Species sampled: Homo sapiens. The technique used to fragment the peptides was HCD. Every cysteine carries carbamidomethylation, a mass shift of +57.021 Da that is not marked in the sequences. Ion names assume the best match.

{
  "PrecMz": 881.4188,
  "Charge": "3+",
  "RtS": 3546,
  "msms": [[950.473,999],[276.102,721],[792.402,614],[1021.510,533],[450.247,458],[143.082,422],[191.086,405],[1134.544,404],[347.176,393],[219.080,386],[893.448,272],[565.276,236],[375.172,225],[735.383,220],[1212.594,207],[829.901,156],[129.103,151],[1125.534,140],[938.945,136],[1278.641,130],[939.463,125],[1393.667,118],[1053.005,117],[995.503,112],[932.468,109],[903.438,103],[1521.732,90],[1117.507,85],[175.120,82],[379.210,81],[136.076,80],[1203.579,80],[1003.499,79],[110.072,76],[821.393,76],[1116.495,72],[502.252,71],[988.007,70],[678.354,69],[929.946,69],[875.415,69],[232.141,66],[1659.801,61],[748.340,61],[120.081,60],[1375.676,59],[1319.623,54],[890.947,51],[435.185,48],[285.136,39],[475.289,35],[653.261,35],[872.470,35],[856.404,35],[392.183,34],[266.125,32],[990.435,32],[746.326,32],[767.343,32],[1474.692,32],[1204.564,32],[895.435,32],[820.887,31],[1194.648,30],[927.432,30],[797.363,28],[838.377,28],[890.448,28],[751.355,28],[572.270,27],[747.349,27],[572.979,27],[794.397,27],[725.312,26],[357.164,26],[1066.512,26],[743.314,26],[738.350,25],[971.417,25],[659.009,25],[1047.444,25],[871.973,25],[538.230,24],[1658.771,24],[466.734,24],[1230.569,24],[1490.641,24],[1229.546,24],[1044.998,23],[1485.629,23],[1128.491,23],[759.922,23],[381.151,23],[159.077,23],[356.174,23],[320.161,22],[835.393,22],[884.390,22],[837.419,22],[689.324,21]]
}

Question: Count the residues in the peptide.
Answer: Residues: 26.

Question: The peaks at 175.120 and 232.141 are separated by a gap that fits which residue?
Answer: Gap of 57.021 observed, consistent with residue mass 57.021 for glycine (G).

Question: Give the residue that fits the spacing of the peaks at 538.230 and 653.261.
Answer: It works out to 115.031, which fits aspartate (D) (residue mass 115.027).

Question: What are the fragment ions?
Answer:
950.473 y10
276.102 b3
792.402 y8
1021.510 y11
450.247 y4
191.086 a2
1134.544 y22^2+
347.176 a4
219.080 b2
893.448 y9
565.276 y5
375.172 b4
735.383 y7
1212.594 y24^2+
829.901 y17^2+
1125.534 y22-H2O^2+
938.945 y19^2+
1278.641 y14
1393.667 y15
1053.005 y21^2+
995.503 y20^2+
932.468 y10-H2O
903.438 y18^2+
1521.732 y16
175.120 y1
379.210 y3
136.076 Imm-Y
1203.579 y24-H2O^2+
1003.499 y11-H2O
110.072 Imm-H
821.393 y17-NH3^2+
502.252 y11-H2O^2+
678.354 y6
929.946 y19-H2O^2+
875.415 b17^2+
232.141 y2
748.340 b7-H2O
120.081 Imm-F
1375.676 y15-H2O
285.136 internal FH
653.261 b6
392.183 internal YDI
266.125 internal HQ
746.326 b14-NH3^2+
820.887 y17-H2O^2+
838.377 b16-NH3^2+
357.164 b4-H2O
538.230 b5
1658.771 y17
466.734 y10-H2O^2+
1490.641 b14-H2O
381.151 internal HQD
159.077 internal GT
356.174 internal AFH
320.161 internal GVY

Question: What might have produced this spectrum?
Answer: SMGVYDIAFHQDGSLAGTGGLDAFGR
Est. probability: 0.99

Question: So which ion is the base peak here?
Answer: Peak m/z 950.473 -> y10: the last 10 residues (GTGGLDAFGR), charge 1+.

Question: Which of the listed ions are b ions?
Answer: b2, b3, b4, b5, b6 and b17.

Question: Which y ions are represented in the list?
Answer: y1, y2, y3, y4, y5, y6, y7, y8, y9, y10, y11, y14, y15, y16, y17, y18, y19, y20, y21, y22 and y24.